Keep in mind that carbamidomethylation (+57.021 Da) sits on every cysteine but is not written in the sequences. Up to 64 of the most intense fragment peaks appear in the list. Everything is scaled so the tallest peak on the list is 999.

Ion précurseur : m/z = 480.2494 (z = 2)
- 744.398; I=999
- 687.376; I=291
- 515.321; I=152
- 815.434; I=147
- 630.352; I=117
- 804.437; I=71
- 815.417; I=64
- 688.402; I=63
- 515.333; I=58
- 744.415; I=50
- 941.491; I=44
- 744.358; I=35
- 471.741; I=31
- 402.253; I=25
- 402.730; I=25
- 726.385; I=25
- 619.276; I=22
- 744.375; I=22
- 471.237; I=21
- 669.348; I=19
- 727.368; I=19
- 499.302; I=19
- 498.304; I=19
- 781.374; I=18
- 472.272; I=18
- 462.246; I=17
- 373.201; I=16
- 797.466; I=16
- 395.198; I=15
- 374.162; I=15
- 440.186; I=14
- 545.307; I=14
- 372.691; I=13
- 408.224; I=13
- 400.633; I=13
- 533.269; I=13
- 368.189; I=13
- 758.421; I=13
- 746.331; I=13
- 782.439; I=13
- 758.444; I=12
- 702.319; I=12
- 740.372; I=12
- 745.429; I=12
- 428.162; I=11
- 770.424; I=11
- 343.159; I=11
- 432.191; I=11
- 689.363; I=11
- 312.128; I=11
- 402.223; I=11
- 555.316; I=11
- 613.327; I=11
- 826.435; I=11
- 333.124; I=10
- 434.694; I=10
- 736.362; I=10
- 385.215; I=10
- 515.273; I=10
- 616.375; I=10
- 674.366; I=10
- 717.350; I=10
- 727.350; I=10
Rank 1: GSAGGDINIR
Match probability: 99%
Formula: C38H66N14O15
Theoretical neutral mass: 958.4832 Da
Mass error: +1.1 ppm
Intensity explained: 64%
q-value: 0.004
Protein: TonB-dependent receptor (CC_0210, Q9ABL7)
Position in protein: 135-144
Taxon: Caulobacter vibrioides
Stretches of unproven order: G1-S2, N8-R10
Ion assignments:
  312.128 b5-H2O
  343.159 int. DIN
  385.215 y3-NH3
  402.253 y3
  408.224 y8^2+
  471.237 prec-H2O^2+
  471.741 prec-NH3^2+
  498.304 y4-NH3
  515.333 y4
  613.327 y5-NH3
  630.352 y5
  687.376 y6
  726.385 y7-H2O
  727.368 y7-NH3
  744.398 y7
  815.434 y8

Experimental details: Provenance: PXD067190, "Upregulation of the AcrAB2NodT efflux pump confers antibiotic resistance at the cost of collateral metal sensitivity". Species sampled: Caulobacter vibrioides. Conditions of this sample: material: whole cells (total protein fraction). Protease for the digest: trypsin. Instrument = timsTOF Pro.